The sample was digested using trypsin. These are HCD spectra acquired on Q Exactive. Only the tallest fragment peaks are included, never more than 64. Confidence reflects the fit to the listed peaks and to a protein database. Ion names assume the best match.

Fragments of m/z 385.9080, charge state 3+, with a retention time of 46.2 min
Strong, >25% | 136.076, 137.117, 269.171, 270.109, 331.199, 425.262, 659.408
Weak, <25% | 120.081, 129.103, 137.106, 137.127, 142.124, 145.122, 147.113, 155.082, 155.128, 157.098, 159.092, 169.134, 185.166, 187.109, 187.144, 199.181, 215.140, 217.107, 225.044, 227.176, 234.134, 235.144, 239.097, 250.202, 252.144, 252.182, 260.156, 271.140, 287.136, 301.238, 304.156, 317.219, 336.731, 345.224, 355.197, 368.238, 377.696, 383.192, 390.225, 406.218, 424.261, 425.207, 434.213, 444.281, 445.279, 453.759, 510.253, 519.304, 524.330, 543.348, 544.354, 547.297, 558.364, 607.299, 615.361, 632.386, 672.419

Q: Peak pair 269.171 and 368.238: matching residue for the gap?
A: The gap comes to 99.067. The residue that fits is valine (V), residue mass 99.068.

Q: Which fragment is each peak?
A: {"155.128": "y1", "269.171": "y2", "368.238": "y3", "425.262": "y4", "524.330": "y5", "453.759": "y9++", "250.202": "b2", "519.304": "b5", "260.156": "b5++", "632.386": "b6", "444.281": "b9++", "137.117": "y1-H2O", "252.144": "y2-NH3", "615.361": "b6-NH3", "270.109": "int. PGD", "271.140": "int. GVN", "383.192": "int. PGDL", "406.218": "int. K[Label:13C(6)15N(2)]PGD"}

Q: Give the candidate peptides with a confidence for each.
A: LK[Label:13C(6)15N(2)]PGDLVGVNK[Label:13C(6)15N(2)]
Match confidence: almost certain
Close rivals: none close

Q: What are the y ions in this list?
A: y1, y2, y3, y4, y5 and y9.

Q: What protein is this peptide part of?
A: 26S proteasome regulatory subunit 6A (PSMC3, P17980), residues 145 to 155.

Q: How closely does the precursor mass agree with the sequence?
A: Theory gives m/z 385.9071; the error is then +2.4 ppm.

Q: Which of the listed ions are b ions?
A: b2, b5, b6 and b9.